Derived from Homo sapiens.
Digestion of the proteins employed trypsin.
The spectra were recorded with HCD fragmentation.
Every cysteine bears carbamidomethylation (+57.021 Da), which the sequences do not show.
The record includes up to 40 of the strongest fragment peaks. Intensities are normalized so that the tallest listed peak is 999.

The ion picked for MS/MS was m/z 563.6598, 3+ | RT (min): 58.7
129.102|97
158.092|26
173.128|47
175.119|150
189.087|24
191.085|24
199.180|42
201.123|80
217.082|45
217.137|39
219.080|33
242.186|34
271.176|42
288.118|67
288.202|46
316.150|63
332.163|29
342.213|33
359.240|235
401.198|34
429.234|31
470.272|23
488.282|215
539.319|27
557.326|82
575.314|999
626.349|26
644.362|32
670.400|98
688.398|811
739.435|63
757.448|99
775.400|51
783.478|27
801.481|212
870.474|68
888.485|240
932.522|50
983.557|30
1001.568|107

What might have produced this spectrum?
IKTVDISMILSEAIR
Estimated probability: 95%

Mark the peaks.
* 575.314 = y5+
* 688.398 = y6+
* 888.485 = b8+
* 359.240 = y3+
* 488.282 = y4+
* 801.481 = y7+
* 175.119 = y1+
* 1001.568 = b9+
* 757.448 = b7+
* 557.326 = b5+
* 201.123 = internal TV
* 870.474 = b8-H2O+
* 288.118 = internal SEA
* 316.150 = internal TVD
* 739.435 = b7-H2O+
* 932.522 = y8+
* 173.128 = internal TV-CO
* 288.202 = y2+
* 217.082 = internal SE
* 271.176 = y2-NH3+
* 242.186 = b2+
* 342.213 = y3-NH3+
* 219.080 = internal SM
* 429.234 = internal TVDI
* 983.557 = b9-H2O+
* 332.163 = internal ISM
* 783.478 = y7-H2O+
* 539.319 = b5-H2O+
* 158.092 = y1-NH3+
* 189.087 = internal SE-CO
* 191.085 = internal SM-CO
* 470.272 = y4-H2O+

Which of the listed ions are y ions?
y1, y2, y3, y4, y5, y6, y7 and y8.

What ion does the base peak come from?
That peak, m/z 575.314, is y5+: the last 5 residues (SEAIR), charge 1+.

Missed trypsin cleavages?
1, namely after K2.

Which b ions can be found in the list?
b2, b5, b7, b8 and b9.